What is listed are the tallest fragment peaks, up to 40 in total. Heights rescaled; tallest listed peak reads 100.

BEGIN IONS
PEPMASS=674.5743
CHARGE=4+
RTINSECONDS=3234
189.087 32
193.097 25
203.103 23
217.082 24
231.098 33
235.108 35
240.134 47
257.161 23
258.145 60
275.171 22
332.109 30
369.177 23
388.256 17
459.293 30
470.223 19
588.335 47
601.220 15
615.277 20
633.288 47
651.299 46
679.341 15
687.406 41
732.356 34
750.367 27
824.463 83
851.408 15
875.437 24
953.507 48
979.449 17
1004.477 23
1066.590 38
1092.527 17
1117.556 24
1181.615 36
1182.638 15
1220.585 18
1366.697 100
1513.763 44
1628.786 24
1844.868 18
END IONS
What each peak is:
1366.697 y12
824.463 y7
258.145 b2
953.507 y8
588.335 y5
633.288 b5-18
240.134 b2-18
651.299 b5
1513.763 y13
687.406 y6
1066.590 y9
1181.615 y10
732.356 b6-18
231.098 internal ET
189.087 internal TS
332.109 internal SED
459.293 y4
750.367 b6
217.082 internal SE
1628.786 y14
369.177 b3-18
203.103 internal ET-28
257.161 y2-18
275.171 y2
470.223 b4-18
1844.868 y16
388.256 y3
851.408 b7
What it could be:
#1 EKETYVTSEDFGQDLEHVEALQK (very high, 99%)
Elemental formula: C117H179N29O44 | Monoisotopic mass: 2694.2661 Da | Precursor mass error: +0.8 ppm | Matched intensity: 81% | Bonds covered: 16 of 22 | Source protein: Spectrin alpha chain (A0A5K4F8H0) | Residues: 169-191 | Taxon: Schistosoma mansoni | Neutral mass: 2694.268 Da | Residues whose order the peaks leave open: E1-K2, E3-Y5, S8-E9, G12-Q13, Q22-K23

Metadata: Sample: Schistosoma mansoni. Experimental condition: material: esophageal fragment; time: adult, 45 days after mouse infection. The protease here was trypsin.